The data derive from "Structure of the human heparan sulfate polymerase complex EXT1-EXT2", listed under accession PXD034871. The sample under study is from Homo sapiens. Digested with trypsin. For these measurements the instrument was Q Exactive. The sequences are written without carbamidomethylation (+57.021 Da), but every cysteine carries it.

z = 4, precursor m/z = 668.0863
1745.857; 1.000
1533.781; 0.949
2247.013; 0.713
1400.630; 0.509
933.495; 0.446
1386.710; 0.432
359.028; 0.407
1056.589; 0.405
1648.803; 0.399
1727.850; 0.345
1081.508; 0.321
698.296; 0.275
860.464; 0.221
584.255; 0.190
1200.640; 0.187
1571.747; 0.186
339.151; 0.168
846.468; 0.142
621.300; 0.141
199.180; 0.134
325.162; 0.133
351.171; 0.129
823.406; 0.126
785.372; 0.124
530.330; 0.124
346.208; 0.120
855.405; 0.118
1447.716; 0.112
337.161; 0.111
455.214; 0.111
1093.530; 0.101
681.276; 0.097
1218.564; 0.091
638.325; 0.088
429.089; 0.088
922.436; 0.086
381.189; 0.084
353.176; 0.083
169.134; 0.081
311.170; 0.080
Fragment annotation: [(346.21, "y4"), (530.33, "y6 +AL"), (1200.64, "y12"), (1386.71, "y13 +W"), (1533.78, "y14 +F"), (1648.80, "y15 +D"), (1745.86, "y16 +P"), (2247.01, "y20"), (1727.85, "y16-18"), (199.18, "a2"), (455.21, "int. PVEE"), (584.26, "int. PVEEE"), (698.30, "int. PVEEEN")]
Match: IIPVEEENPDFWNREAAEALGAAK, 0.90
Modifications: none
Formula: C119H181N31O39
Species: Homo sapiens